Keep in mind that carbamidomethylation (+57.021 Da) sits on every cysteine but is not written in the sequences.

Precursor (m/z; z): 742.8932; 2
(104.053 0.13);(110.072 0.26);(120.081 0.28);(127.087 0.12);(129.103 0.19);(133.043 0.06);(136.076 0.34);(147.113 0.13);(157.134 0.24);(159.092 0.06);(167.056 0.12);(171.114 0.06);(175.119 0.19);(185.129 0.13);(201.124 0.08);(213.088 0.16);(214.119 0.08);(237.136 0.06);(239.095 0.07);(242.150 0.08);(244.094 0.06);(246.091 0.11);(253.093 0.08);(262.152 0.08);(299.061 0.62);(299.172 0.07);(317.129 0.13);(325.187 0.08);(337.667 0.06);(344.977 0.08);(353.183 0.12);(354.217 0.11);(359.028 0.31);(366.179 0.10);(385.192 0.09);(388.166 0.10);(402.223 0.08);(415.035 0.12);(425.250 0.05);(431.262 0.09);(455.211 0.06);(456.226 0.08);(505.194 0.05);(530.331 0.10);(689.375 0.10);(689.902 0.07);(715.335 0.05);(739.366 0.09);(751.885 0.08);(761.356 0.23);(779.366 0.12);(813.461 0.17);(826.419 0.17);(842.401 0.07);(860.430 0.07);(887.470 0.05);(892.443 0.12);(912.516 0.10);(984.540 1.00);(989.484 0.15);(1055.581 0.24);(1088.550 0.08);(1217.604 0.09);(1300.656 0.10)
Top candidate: ALGGMAPDEIVNAVK
Confidence in the match: 99%
Chemical formula: C64H109N17O21S
Mass error: +0.9 ppm
From protein: NADH-quinone oxidoreductase subunit F (nuoF, A0A7H8UEU4)
Location: 41-55
Observed mass: 1483.772 Da
Residues the ladder does not order: A1-L2, P7-I10, N12-V14
Assignments: 147.113: y1, 431.262: y4, 530.331: y5, 984.540: y9, 1055.581: y10, 1300.656: y13, 185.129: b2, 242.150: b3, 299.172: b4, 129.103: y1-H2O, 157.134: a2, 246.091: internal-GGM, 317.129: internal-GGMA, 104.053: imm. M

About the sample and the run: The sample analysed here came from Enterobacter cloacae. The sample: strain: ATCC 23355; material: cell lysate; extract: streptavidin enrichment of click-labelled proteins. The proteins had been digested by trypsin. Source instrument: Q Exactive Plus. Fragment peaks have been charge-reduced to 1+ wherever their charge could be determined.